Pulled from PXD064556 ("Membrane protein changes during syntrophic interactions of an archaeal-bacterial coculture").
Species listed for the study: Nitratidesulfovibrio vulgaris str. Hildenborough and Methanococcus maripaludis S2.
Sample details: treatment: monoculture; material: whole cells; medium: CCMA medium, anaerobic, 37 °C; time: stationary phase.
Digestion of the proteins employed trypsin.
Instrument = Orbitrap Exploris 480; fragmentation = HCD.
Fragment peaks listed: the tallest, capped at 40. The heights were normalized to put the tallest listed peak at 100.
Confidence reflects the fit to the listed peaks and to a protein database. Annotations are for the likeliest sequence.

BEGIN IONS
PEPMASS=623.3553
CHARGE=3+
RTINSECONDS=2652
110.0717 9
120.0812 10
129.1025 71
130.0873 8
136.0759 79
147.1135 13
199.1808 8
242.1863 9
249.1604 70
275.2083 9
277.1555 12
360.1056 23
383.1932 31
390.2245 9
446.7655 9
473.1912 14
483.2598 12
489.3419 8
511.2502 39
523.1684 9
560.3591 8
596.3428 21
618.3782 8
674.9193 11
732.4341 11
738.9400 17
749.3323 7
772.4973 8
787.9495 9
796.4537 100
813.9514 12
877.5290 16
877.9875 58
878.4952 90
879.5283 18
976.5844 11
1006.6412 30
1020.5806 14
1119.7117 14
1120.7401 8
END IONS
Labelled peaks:
| m/z | ion |
|---|---|
| 147.1135 | y1 |
| 275.2083 | y2 |
| 489.3419 | y4 |
| 618.3782 | y5 |
| 1006.6412 | y8 |
| 1119.7117 | y9 |
| 560.3591 | y9^2+ |
| 738.9400 | y12^2+ |
| 796.4537 | y13^2+ |
| 877.9875 | y14^2+ |
| 277.1555 | b2 |
| 749.3323 | b6 |
| 129.1025 | y1-H2O |
| 130.0873 | y1-NH3 |
| 787.9495 | y13-NH3^2+ |
| 249.1604 | a2 |
| 242.1863 | int IK |
| 360.1056 | int DED |
| 473.1912 | int DEDI |
| 523.1684 | int YDED |
| 120.0812 | imm(F) |
| 136.0759 | imm(Y) |
| 878.4952 | y14^2+ iso1 |
Leading candidate: LYDEDIIKFIETLKK (confidence 0.99)
Formula: C88H142N18O26
Backbone bonds with an ion: 9 of 14
Protein match: Molybdenum cofactor biosynthesis protein:MoeA N-terminal region, domain I and II:MoeA C-terminal, domain IV (MMP0545, Q6LZS8)
Position in protein: 584-598
Order not shown by the fragments: E4-I6, K8-I10, T12-L13